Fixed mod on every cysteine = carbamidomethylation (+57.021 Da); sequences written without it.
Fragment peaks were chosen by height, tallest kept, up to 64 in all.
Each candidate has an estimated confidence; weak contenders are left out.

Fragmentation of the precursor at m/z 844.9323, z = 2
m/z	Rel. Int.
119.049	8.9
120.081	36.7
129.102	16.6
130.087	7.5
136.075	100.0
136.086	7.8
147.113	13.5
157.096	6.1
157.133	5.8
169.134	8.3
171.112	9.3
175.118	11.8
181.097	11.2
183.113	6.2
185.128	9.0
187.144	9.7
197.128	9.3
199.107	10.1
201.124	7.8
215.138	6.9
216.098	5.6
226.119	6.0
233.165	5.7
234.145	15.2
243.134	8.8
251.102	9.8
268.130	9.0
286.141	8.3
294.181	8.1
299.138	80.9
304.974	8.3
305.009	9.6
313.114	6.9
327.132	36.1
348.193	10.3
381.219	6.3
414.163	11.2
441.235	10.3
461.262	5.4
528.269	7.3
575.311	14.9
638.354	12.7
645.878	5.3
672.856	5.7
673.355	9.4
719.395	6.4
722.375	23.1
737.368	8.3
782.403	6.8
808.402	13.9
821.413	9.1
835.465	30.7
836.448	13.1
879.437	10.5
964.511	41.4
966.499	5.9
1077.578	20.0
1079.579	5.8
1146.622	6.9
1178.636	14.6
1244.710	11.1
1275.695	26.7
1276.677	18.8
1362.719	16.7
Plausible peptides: {"YYSPTIELFNQVSK": 0.99}
Calculated monoisotopic mass: 1687.8457 Da; Intensity explained: 70%; Bonds covered: 10 of 13; Measured neutral mass: 1687.850 Da; Residues the ladder does not order: N10-V12
Peak assignments:
136.075: imm Y
299.138: a2
964.511: y8
120.081: imm F
327.132: b2
835.465: y7
1275.695: y11
722.375: y6
1077.578: y9
1362.719: y12
129.102: y1-H2O
234.145: y2
575.311: y5
1178.636: y10
147.113: y1
638.354: y11^2
181.097: internal PT-H2O
414.163: b3
441.235: internal PTIE
199.107: internal PT
251.102: internal YS
187.144: internal TI-CO
673.355: y12-NH3^2
197.128: internal TI-H2O
171.112: internal PT-CO
268.130: internal SPT-H2O
243.134: internal IE
286.141: internal SPT
130.087: y1-NH3
215.138: internal TI
672.856: y12-H2O^2

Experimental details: Cleaved with trypsin. Acquisition: HCD on Q Exactive HF-X.